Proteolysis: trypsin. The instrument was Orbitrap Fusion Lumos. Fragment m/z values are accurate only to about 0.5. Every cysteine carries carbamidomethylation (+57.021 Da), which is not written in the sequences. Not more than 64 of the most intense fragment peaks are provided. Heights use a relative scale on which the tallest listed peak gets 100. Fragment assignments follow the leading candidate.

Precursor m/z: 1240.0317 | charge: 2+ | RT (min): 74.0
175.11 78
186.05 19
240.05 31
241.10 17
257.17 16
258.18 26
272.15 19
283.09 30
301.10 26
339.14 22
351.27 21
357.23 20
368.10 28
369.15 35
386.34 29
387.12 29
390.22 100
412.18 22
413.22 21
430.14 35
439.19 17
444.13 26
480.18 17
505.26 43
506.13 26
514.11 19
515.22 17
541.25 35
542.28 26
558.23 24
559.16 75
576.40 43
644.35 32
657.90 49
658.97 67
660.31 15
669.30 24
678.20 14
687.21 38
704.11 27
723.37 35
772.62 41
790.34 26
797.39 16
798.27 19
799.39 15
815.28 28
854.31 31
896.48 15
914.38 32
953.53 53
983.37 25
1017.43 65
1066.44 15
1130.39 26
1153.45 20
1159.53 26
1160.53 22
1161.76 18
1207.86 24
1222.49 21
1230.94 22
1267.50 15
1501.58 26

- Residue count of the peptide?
  Number of residues: 22.

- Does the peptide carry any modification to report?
  Yes. Mods: oxidation on M16.

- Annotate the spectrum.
    390.22 y(4)
  175.11 y(1)
  559.16 b(5)
  1017.43 y(9)
  505.26 y(5)
  576.40 y(6)
  687.21 b(6)
  541.25 b(5)-H2O
  430.14 b(4)
  723.37 y(7)
  914.38 b(8)
  854.31 y(8)
  283.09 b(3)-H2O
  815.28 b(7)
  1130.39 b(10)-H2O or y(10)
  301.10 b(3)
  983.37 b(9)-H2O
  558.23 y(6)-H2O
  669.30 b(6)-H2O
  412.18 b(4)-H2O
  1230.94 prec-H2O 2+
  798.27 b(7)-NH3
  797.39 b(7)-H2O

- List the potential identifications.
  DGQEEQQVSFNSIYMM(+15.99)ADSGAR
How sure: 0.95